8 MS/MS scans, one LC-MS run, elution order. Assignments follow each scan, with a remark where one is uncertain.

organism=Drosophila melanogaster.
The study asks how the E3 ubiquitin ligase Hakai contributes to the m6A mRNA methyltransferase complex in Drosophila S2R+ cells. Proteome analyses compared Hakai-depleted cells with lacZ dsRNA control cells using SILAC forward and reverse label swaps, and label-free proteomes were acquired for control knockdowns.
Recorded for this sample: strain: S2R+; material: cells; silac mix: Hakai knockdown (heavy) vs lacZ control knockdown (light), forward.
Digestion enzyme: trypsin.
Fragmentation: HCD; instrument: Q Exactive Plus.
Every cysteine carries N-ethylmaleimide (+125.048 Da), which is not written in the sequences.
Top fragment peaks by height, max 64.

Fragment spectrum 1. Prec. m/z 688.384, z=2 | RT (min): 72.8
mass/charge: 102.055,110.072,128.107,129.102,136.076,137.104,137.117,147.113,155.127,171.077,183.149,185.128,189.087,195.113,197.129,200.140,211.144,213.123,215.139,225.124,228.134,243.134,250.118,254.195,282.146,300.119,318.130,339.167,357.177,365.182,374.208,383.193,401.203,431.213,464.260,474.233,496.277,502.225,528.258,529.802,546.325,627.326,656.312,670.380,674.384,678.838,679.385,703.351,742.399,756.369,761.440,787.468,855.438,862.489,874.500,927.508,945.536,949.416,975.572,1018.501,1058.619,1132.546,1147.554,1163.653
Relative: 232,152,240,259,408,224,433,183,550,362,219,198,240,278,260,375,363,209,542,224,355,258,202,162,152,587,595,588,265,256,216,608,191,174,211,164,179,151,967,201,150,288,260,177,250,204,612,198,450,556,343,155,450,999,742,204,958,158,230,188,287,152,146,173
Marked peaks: y1 +K (147.113) | y5 (546.325) | y6 +Q (674.384) | y7 +I (787.468) | y8 +S (874.500) | y9 +A (945.536) | y10 +I (1058.619) | b2 +ST (189.087) | b3 +E (318.130) | b4 +I (431.213) | y1-H2O (129.102) | b2-H2O (171.077) | b3-H2O (300.119) | internal EIAS (401.203) | immonium E (102.055)
Proposed peptide: STEIASIQNATLK
Assignment confidence: fairly high, 90%
Backbone bonds with an ion: 8 of 12
Source protein: Transcription initiation factor TFIID subunit 7 (Taf7, Q9VHY5)

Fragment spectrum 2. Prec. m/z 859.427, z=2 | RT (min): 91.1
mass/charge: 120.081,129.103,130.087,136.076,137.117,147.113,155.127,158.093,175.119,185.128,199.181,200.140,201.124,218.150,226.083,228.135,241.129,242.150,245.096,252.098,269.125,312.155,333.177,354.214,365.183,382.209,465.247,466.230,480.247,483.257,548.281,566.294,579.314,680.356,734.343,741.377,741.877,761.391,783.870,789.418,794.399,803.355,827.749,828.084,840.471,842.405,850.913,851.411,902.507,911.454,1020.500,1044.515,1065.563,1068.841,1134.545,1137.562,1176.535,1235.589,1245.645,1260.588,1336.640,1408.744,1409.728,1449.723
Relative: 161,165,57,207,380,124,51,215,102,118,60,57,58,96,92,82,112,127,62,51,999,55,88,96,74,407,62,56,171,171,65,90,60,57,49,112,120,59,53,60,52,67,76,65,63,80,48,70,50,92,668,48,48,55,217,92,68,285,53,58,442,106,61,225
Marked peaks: y1 +K (147.113) | y2 +A (218.150) | y3 +D (333.177) | y4 +F (480.247) | y5 +V (579.314) | y6 +T (680.356) | y7 +N (794.399) | y9 +PE (1020.500) | y10 +N (1134.545) | y11 +T (1235.589) | y12 +T (1336.640) | y13 +L (1449.723) | b2 +[+26.0157]-NQ (269.125) | b3 +L (382.209) | b4 +T (483.257) | y1-H2O (129.103) | y1-NH3 (130.087) | y2-H2O (200.140) | y2-NH3 (201.124) | b2-NH3 (252.098) | b3-NH3 (365.183) | b4-H2O (465.247) | b4-NH3 (466.230) | b5-H2O (566.294) | a2 (241.129) | a3 (354.214) | p-NH3^2 (850.913) | internal QL (242.150) | immonium F (120.081) | p-NH3^2 M+1 (851.411)
Proposed peptide: [+26.0157]-NQLTTNPENTVFDAK
Assignment confidence: fairly high, 85%
Backbone bonds with an ion: 12 of 14
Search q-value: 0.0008
Source protein: Endoplasmic reticulum chaperone BiP (Hsc70-3, P29844)

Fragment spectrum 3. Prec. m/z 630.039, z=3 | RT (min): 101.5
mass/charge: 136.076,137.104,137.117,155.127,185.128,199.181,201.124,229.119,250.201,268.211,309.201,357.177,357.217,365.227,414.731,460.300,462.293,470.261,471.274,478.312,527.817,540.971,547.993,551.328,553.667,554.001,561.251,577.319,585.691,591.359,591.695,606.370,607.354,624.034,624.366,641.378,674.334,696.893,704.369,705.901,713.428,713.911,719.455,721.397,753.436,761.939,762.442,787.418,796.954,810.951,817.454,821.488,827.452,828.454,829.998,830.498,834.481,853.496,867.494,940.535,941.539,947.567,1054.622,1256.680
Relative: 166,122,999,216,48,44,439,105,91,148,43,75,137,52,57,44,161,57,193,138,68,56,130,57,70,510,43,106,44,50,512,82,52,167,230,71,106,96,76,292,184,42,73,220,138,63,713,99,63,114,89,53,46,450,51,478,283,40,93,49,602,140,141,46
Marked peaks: y1 +K[+8.0142] (155.127) | y2 +I (268.211) | y4 +GH (462.293) | y5 +D (577.319) | y6 +K[+8.0142] (713.428) | y6^2 (357.217) | y7 +D (828.454) | y7^2 (414.731) | y8 +L (941.539) | y8^2 (471.274) | y9 +L (1054.622) | y9^2 (527.817) | y11^2 +NL (641.378) | y12^2 +E (705.901) | y13^2 +L (762.442) | y14^2 +K[+8.0142] (830.498) | y14^3 (554.001) | y15^3 +L (591.695) | b2 +DL (229.119) | b3 +K[+8.0142] (365.227) | b4 +L (478.312) | b5 +E (607.354) | b6 +N (721.397) | b7 +L (834.481) | b8 +L (947.567) | b12^2 (713.911) | b14^2 +GH (810.951) | b15^2 +I (867.494) | y1-H2O (137.117) | y2-H2O (250.201) | y12-H2O^2 (696.893) | y13-H2O^2 (753.436) | y14-H2O^2 (821.488) | b4-H2O (460.300) | b6-NH3 (704.369) | b7-NH3 (817.454) | a2 (201.124) | p-H2O^3 (624.034) | p-NH3^3 (624.366) | internal LEN (357.177) | internal LENL (470.261)
Proposed peptide: DLK[+8.0142]LENLLLDK[+8.0142]DGHIK[+8.0142]
Assignment confidence: high, 99%
Backbone bonds with an ion: 14 of 15
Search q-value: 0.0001

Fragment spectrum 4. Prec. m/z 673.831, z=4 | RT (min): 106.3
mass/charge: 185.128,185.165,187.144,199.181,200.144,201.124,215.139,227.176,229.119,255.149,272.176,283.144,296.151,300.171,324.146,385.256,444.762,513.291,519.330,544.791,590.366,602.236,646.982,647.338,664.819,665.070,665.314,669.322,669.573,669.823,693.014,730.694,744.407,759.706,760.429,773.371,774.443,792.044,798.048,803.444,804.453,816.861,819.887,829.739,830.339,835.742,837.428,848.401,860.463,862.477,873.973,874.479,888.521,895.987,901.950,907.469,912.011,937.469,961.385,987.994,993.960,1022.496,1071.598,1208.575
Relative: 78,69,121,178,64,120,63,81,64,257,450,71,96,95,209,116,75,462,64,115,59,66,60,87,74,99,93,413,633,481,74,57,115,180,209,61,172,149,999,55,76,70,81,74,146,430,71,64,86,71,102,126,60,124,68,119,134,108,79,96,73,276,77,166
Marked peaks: y5 (647.338) | y7 +KL (888.521) | y7^2 (444.762) | y8^2 +H (513.291) | y13^2 (837.428) | y14^2 +E (901.950) | y15^2 +A (937.469) | y16^2 +T (987.994) | y18^3 +NT (730.694) | y19^3 +S (759.706) | y20^3 +D (798.048) | y21^3 +L (835.742) | b2 +WL (300.171) | b20^2 (1208.575) | a2 (272.176) | p-NH3^4 (669.322) | internal LT-CO (187.144) | internal LD-CO (201.124) | internal LT (215.139) | internal LD (229.119) | p-NH3^4 M+1 (669.573) | p-NH3^4 M+2 (669.823)
Proposed peptide: WLDSNTTAEKEEFDHKLEELTR selected as M+1
Assignment confidence: high, 98%
Backbone bonds with an ion: 12 of 21
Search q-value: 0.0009

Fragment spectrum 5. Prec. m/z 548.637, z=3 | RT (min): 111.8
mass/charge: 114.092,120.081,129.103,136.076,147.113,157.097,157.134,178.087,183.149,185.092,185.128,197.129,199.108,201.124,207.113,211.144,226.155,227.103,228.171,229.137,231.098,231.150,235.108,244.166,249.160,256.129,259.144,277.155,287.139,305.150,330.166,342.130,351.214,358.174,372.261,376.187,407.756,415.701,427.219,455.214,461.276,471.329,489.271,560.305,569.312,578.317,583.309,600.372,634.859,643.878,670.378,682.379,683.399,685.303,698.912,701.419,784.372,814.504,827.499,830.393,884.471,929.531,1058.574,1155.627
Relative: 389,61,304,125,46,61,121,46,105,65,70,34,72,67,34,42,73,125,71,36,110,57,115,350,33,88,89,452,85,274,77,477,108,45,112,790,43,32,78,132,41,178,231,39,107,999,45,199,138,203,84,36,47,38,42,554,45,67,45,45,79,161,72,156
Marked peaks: y1 +K (147.113) | y2 +P (244.166) | y3 +K (372.261) | y4 +V (471.329) | y5 +E (600.372) | y6 +T (701.419) | y6^2 (351.214) | y7 +I (814.504) | y7^2 (407.756) | y8 +D (929.531) | y9 +E (1058.574) | y10 +P (1155.627) | y10^2 (578.317) | y11^2 +L (634.859) | y12^2 +A (670.378) | b2 +[+42.0106]-VY (305.150) | b3 +A (376.187) | b4 +L (489.271) | b7 +PED (830.393) | y1-H2O (129.103) | y2-H2O (226.155) | y10-H2O^2 (569.312) | b2-H2O (287.139) | b3-H2O (358.174) | a1 (114.092) | a2 (277.155) | a4 (461.276) | internal AL-CO (157.134) | internal LP-CO (183.149) | internal AL (185.128) | internal PE-CO (199.108) | internal YA-CO (207.113) | internal LP (211.144) | internal PE (227.103) | internal VK (228.171) | internal TE (231.098) | internal YA (235.108) | internal DIT (330.166) | internal PED (342.130) | internal LPED (455.214) | internal PEDITE (685.303) | immonium Y (136.076)
Proposed peptide: [+42.0106]-VYALPEDITEVKPK
Assignment confidence: fairly high, 85%
Backbone bonds with an ion: 12 of 13
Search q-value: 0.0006

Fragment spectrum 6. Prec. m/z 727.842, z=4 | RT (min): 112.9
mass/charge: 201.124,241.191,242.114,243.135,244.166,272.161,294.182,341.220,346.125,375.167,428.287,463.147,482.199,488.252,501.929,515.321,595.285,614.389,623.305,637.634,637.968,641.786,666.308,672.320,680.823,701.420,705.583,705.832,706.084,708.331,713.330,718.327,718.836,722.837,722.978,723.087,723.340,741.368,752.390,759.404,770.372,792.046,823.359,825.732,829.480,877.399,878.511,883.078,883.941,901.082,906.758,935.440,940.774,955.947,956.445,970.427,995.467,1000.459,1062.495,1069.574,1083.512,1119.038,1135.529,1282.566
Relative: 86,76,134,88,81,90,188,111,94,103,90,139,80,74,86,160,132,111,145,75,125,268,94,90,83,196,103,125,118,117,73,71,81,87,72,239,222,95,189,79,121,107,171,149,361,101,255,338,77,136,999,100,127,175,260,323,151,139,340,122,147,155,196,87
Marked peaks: y2 +FK (294.182) | y5 +AEE (623.305) | y6 +F (770.372) | y12^2 (752.390) | y12^3 (501.929) | y18^2 (1062.495) | y19^2 +L (1119.038) | y20^3 +H (792.046) | y21^3 +T (825.732) | y23^3 +GD (883.078) | y24^3 +A (906.758) | y25^4 +T (705.583) | b19^2 (1000.459) | b3-H2O (242.114) | p-H2O^4 (722.837) | p-NH3^4 (723.087) | y25^4 M+1 (705.832) | y25^4 M+2 (706.084) | p-NH3^4 M+1 (723.340)
Proposed peptide: STAGDTHLGGEDFDNRLVNHFAEEFK selected as M+2
Assignment confidence: fairly high, 90%
Backbone bonds with an ion: 12 of 25
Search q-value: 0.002
Source protein: Heat shock protein 68 (Hsp68, O97125)

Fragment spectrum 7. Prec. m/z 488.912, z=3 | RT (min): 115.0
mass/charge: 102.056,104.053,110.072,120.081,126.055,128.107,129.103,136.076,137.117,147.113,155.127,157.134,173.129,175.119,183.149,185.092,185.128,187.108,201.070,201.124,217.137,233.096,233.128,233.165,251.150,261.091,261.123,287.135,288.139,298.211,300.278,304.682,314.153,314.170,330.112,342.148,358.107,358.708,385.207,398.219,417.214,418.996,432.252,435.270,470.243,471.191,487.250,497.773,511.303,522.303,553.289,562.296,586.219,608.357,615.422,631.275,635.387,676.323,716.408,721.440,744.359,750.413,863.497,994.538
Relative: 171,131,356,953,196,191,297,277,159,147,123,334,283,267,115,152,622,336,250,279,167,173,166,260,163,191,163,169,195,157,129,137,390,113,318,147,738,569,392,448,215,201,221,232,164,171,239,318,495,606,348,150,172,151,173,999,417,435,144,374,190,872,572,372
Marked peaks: y1 +R[+10.0083] (185.128) | y2 +I (298.211) | y3 +H (435.270) | y4 +S (522.303) | y5 +L (635.387) | y6 +D (750.413) | y7 +L (863.497) | y7^2 (432.252) | y8 +M (994.538) | y8^2 (497.773) | y9^2 +E (562.296) | y10^2 +C (676.323) | b2 +IC (342.148) | b3 +E (471.191) | y9-H2O^2 (553.289) | a2 (314.153) | immonium E (102.056) | immonium M (104.053) | immonium H (110.072)
Proposed peptide: ICEMLDLSHIR[+10.0083]
Assignment confidence: high, 99%
Backbone bonds with an ion: 10 of 10
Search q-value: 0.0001
Source protein: Protein Pixie (pix, Q9VSS1)

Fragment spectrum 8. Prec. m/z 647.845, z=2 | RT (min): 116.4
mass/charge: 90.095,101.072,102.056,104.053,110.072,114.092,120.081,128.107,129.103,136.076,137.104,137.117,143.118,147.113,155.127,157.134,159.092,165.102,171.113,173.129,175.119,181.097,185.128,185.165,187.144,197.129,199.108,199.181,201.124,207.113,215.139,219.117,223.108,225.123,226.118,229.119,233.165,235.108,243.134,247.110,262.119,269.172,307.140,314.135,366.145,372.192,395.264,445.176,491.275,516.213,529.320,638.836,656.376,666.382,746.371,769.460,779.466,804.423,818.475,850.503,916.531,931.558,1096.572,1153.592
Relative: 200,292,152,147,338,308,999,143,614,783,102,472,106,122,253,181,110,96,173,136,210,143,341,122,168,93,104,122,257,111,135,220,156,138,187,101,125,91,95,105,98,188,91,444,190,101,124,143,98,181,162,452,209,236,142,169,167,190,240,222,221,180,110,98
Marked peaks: y1 +R[+10.0083] (185.128) | y3 +PI (395.264) | y5 +NF (656.376) | y6 +I (769.460) | y7 +F (916.531) | a2 (223.108) | p-H2O^2 (638.836) | immonium Q (101.072) | immonium F (120.081) | immonium Y (136.076)
Proposed peptide: YSQFINFPIR[+10.0083]
Assignment confidence: medium, 65%